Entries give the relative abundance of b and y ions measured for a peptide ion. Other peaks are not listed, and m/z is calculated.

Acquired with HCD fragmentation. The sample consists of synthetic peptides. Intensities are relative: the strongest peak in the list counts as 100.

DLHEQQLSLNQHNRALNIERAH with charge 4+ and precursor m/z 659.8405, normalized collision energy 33
```text
156.077 / 24 <y1+>
227.114 / 7 <y2+>
229.118 / 4 <b2+>
256.632 / 2 <y4++>
312.143 / 14 <b5++>
313.174 / 4 <y5++>
366.177 / 72 <b3+>
370.196 / 5 <y6++>
376.172 / 24 <b6++>
383.215 / 14 <y3+>
398.555 / 4 <y10+++>
426.738 / 1 <y7++>
432.714 / 8 <b7++>
444.241 / 15 <y11+++>
476.230 / 17 <b8++>
486.927 / 1 <y12+++>
495.220 / 36 <b4+>
512.258 / 27 <y4+>
524.942 / 12 <y13+++>
532.772 / 1 <b9++>
540.307 / 10 <y9++>
562.636 / 11 <y14+++>
571.952 / 7 <b14+++>
591.647 / 15 <y15+++>
595.631 / 9 <b15+++>
597.329 / 75 <y10++>
623.278 / 38 <b5+>
625.342 / 14 <y5+>
629.342 / 8 <y16+++>
633.326 / 4 <b16+++>
653.823 / 3 <b11++>
665.858 / 90 <y11++>
671.340 / 9 <b17+++>
672.028 / 4 <y17+++>
709.035 / 21 <b18+++>
729.887 / 50 <y12++>
739.385 / 24 <y6+>
751.337 / 62 <b6+>
752.049 / 14 <b19+++>
757.728 / 12 <y19+++>
786.909 / 100 <y13++>
803.415 / 14 <y20+++>
804.083 / 12 <b20+++>
843.451 / 45 <y14++>
852.469 / 5 <y7+>
864.421 / 16 <b7+>
886.967 / 70 <y15++>
892.943 / 4 <b15++>
923.506 / 4 <y8+>
943.509 / 19 <y16++>
949.485 / 2 <b16++>
951.453 / 12 <b8+>
1006.506 / 1 <b17++>
1007.538 / 10 <y17++>
1071.567 / 3 <y18++>
1178.580 / 2 <b10+>
```

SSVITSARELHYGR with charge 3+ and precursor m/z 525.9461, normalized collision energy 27
```text
175.071 / 10 <b2+>
175.119 / 1 <y1+>
266.635 / 1 <y4++>
274.140 / 10 <b3+>
323.177 / 2 <y5++>
387.224 / 1 <b4+>
395.204 / 2 <y3+>
465.749 / 1 <y7++>
466.246 / 1 <b9++>
488.271 / 2 <b5+>
501.267 / 3 <y8++>
532.263 / 2 <y4+>
544.783 / 15 <y9++>
591.317 / 1 <b11++>
595.307 / 79 <y10++>
645.347 / 1 <y5+>
651.849 / 100 <y11++>
701.383 / 45 <y12++>
744.900 / 7 <y13++>
931.484 / 1 <b9+>
1044.568 / 1 <b10+>
```

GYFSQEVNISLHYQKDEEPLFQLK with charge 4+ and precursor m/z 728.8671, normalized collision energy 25
```text
147.113 / 4 <y1+>
221.092 / 50 <b2+>
260.197 / 3 <y2+>
368.160 / 30 <b3+>
373.234 / 9 <y6++>
388.255 / 1 <y3+>
455.193 / 12 <b4+>
535.324 / 3 <y4+>
558.954 / 3 <y13+++>
583.251 / 3 <b5+>
596.649 / 1 <y14+++>
623.838 / 4 <y10++>
625.660 / 7 <y15+++>
648.408 / 1 <y5+>
663.354 / 5 <y16+++>
687.867 / 2 <y11++>
701.369 / 17 <y17+++>
712.294 / 5 <b6+>
734.392 / 27 <y18+++>
745.461 / 18 <y6+>
769.398 / 5 <y12++>
777.406 / 32 <y19+++>
793.381 / 2 <b20+++>
820.092 / 31 <y20+++>
837.928 / 8 <y13++>
849.103 / 100 <y21+++>
874.503 / 3 <y7+>
894.470 / 3 <y14++>
898.125 / 61 <y22+++>
937.986 / 14 <y15++>
994.528 / 7 <y16++>
1003.546 / 2 <y8+>
1051.549 / 14 <y17++>
1101.084 / 10 <y18++>
1118.573 / 2 <y9+>
1165.605 / 11 <y19++>
1246.668 / 1 <y10+>
```

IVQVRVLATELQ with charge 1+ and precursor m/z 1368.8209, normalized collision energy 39
```text
147.076 / 6 <y1+>
213.160 / 31 <b2+>
260.160 / 6 <y2+>
341.218 / 100 <b3+>
440.287 / 16 <b4+>
596.388 / 30 <b5+>
695.456 / 5 <b6+>
808.540 / 4 <b7+>
879.577 / 5 <b8+>
929.541 / 7 <y8+>
980.625 / 3 <b9+>
1028.610 / 6 <y9+>
1109.668 / 31 <b10+>
1222.752 / 8 <b11+>
```

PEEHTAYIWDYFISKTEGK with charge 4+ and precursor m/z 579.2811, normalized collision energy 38
```text
147.113 / 42 <y1+>
204.134 / 49 <y2+>
227.103 / 19 <b2+>
247.106 / 23 <b4++>
297.630 / 23 <b5++>
333.148 / 23 <b6++>
356.145 / 14 <b3+>
434.225 / 47 <y4+>
493.204 / 38 <b4+>
562.320 / 23 <y5+>
621.775 / 16 <b10++>
649.352 / 100 <y6+>
665.289 / 34 <b6+>
762.436 / 60 <y7+>
828.352 / 58 <b7+>
909.504 / 34 <y8+>
941.436 / 28 <b8+>
1072.567 / 20 <y9+>
```

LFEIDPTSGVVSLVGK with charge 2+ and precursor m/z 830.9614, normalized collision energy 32
```text
147.113 / 2 <y1+>
204.134 / 19 <y2+>
261.160 / 87 <b2+>
303.203 / 10 <y3+>
390.202 / 78 <b3+>
416.287 / 6 <y4+>
503.319 / 20 <y5+>
522.308 / 14 <y11++>
579.822 / 2 <y12++>
602.387 / 12 <y6+>
618.313 / 8 <b5+>
701.456 / 3 <y7+>
758.477 / 10 <y8+>
845.509 / 13 <y9+>
946.557 / 6 <y10+>
1043.609 / 100 <y11+>
1059.536 / 1 <b10+>
1158.636 / 50 <y12+>
1271.721 / 18 <y13+>
1400.763 / 14 <y14+>
```

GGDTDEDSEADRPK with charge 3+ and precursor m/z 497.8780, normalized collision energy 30
```text
115.050 / 37 <b2+>
122.586 / 2 <y2++>
147.113 / 32 <y1+>
230.077 / 24 <b3+>
244.166 / 9 <y2+>
258.150 / 9 <y4++>
293.669 / 9 <y5++>
331.125 / 6 <b4+>
400.267 / 18 <y3+>
401.706 / 15 <y7++>
459.220 / 19 <y8++>
515.294 / 18 <y4+>
523.741 / 41 <y9++>
581.255 / 100 <y10++>
586.331 / 44 <y5+>
631.778 / 94 <y11++>
689.292 / 53 <y12++>
715.373 / 19 <y6+>
717.803 / 5 <y13++>
802.405 / 28 <y7+>
917.432 / 23 <y8+>
1046.475 / 8 <y9+>
1161.502 / 9 <y10+>
```